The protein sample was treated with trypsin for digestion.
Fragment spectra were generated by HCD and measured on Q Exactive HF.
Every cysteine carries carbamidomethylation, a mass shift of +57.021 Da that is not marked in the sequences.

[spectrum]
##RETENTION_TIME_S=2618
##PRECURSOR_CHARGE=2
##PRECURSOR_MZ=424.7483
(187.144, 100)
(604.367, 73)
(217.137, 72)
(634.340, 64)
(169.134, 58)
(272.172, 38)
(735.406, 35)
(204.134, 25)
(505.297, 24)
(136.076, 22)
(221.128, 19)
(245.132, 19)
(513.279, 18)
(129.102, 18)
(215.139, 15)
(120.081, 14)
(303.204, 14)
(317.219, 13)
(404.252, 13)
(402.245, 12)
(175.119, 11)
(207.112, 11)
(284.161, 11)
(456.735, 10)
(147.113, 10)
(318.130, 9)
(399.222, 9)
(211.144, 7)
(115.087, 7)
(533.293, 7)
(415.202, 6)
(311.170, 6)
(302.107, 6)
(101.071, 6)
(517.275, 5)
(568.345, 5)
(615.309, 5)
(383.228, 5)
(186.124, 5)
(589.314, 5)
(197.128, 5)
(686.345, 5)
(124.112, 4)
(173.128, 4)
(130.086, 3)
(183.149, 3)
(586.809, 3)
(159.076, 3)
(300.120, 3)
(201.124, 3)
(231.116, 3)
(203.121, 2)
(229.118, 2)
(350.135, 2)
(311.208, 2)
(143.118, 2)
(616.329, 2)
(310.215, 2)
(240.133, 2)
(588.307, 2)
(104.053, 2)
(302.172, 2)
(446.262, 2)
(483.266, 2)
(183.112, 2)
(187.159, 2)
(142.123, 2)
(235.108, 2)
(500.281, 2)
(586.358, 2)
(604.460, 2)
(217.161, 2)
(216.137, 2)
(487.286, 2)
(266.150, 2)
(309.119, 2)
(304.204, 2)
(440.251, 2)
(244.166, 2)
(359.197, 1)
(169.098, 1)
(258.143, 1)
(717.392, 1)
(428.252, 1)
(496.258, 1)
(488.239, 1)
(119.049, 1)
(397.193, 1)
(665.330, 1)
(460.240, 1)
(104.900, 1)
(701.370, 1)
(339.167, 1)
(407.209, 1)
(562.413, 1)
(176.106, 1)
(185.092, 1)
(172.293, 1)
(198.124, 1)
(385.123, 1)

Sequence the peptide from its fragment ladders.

Precursor m/z 424.7483, charge 2+, neutral mass 847.482 Da.

Starting from water plus a proton (19.018), the y series reads from the C-terminus:
y1 147.113: +128.095 = K
y2 204.134: +57.021 = G
y3 303.204: +99.070 = V
y4 404.252: +101.048 = T
y5 505.297: +101.045 = T
y6 604.367: +99.070 = V
y7 735.406: +131.039 = M
From: last y ion; to: whole peptide (MH+); difference: 113.08 = L/I

The peptide in the match is IMVTTVGK, at 847.484 Da by calculation. The mass differences alone cannot distinguish L from I.

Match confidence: confident, 99%
What each peak is: 104.053 (imm M); 129.102 (y1-18); 130.086 (y1-17); 147.113 (y1); 186.124 (y2-18); 204.134 (y2); 217.137 (a2); 240.133 (internal-TVG-18); 245.132 (b2); 258.143 (internal-TVG); 284.161 (internal-VTT-18); 302.172 (internal-VTT); 303.204 (y3); 404.252 (y4); 487.286 (y5-18); 505.297 (y5); 586.358 (y6-18); 604.367 (y6); 717.392 (y7-18); 735.406 (y7)
Likely co-fragmented peptide: AASKPIIADGGIR (3+, m/z 423.58): 175.119 (y1); 402.245 (y4); 517.275 (y5); 568.345 (b6); 588.307 (y6)